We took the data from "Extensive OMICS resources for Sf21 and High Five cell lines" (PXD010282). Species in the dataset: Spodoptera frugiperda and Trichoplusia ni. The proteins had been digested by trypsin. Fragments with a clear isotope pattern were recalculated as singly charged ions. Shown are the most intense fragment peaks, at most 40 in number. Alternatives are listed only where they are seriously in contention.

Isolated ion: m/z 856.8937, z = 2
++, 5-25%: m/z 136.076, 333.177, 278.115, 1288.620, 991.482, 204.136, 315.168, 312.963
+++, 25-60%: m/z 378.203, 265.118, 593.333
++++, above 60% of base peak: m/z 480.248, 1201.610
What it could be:
  GGYM[+15.9949]SPLAQNTSEDVK [90%]
PTMs: oxidation on M4
Formula: C71H113N19O28S
Theoretical neutral mass: 1711.7723 Da
Explained intensity: 35%
Protein's organism: Trichoplusia ni
Neutral mass: 1711.773 Da
Assigned peaks:
1201.61,y11
136.08,Imm-Y
278.12,b3
1288.62,y12
991.48,y9